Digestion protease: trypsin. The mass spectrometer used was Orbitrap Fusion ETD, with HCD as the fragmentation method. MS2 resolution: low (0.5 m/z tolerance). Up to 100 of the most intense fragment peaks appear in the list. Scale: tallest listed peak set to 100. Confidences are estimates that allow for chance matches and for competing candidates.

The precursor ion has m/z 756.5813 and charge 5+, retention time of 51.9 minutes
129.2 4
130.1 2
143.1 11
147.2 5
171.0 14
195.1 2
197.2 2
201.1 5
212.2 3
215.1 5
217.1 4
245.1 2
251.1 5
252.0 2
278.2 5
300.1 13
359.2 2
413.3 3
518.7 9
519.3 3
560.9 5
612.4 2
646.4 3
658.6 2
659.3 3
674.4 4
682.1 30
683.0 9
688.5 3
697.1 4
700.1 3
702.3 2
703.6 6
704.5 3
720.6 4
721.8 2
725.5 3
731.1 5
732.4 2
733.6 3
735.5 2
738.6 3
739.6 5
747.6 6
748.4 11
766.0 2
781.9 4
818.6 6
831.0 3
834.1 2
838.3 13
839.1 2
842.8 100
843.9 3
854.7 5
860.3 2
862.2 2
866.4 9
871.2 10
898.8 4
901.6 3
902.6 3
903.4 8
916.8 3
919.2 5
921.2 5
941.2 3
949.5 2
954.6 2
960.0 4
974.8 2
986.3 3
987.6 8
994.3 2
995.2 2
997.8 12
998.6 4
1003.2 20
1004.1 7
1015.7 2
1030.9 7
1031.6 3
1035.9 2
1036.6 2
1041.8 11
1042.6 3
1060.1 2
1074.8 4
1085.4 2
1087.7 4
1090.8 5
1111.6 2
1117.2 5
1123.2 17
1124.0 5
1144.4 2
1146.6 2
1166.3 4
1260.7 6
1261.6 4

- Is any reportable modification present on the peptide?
  No, there is none to report.

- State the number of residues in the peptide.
  The peptide is 32 residues long.

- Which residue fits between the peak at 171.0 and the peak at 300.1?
  They sit 129.1 apart, and that matches glutamate (E) (residue mass 129.0).

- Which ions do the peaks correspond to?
  147.2: y1
278.2: y2
518.7: y8²⁺
682.1: y11²⁺
1041.8: y26³⁺
1123.2: y28³⁺
171.0: b2
300.1: b3
413.3: b4
748.4: y6-H2O
143.1: a2

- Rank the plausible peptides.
  VAEIPFNSTNKYQLSIHETEDPNDNRYLLVMK
Est. probability: 99%

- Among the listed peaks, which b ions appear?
  b2, b3 and b4.

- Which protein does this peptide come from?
  Sodium/potassium-transporting ATPase subunit alpha-3 (Atp1a3, Q6PIC6), residues 467 to 498.

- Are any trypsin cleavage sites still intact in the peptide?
  Missed after K11 and R26; count 2.